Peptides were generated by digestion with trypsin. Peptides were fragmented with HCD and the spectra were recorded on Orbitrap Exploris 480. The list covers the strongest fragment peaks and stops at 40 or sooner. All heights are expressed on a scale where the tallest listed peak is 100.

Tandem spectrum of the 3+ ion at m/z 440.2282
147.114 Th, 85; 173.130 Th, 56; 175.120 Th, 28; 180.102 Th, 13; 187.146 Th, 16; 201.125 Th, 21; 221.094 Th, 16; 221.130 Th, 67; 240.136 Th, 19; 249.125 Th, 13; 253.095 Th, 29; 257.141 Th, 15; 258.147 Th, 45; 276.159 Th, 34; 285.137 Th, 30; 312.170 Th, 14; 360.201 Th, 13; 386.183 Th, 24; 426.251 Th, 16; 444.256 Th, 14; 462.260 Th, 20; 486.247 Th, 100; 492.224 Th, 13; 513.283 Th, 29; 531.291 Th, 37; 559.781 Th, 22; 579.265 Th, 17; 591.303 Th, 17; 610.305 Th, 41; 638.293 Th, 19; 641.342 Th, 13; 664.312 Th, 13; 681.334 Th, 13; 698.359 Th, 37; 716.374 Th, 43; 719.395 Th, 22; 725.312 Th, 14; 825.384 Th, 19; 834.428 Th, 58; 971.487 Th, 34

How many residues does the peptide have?
Number of residues: 11.

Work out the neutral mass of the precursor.
Neutral mass: 1317.663 Da; formula: (m/z − 1.00728) × 3.

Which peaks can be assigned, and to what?
147.114 -> y1 +K; 276.159 -> y2 +E; 462.260 -> y4 +SV; 591.303 -> y5 +E; 719.395 -> y6 +K; 360.201 -> y6(2+); 834.428 -> y7 +D; 971.487 -> y8 +H; 486.247 -> y8(2+); 559.781 -> y9(2+) +F; 610.305 -> y10(2+) +T; 201.125 -> b2 +VT; 258.147 -> y2-H2O; 173.130 -> a2; 221.130 -> internal TF-CO; 249.125 -> internal TF; 253.095 -> internal HD; 257.141 -> internal FH-CO; 285.137 -> internal FH; 386.183 -> internal TFH

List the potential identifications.
VTFHDKESVEK
Estimated confidence: confident
Runners-up: n/a

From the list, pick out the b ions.
b2.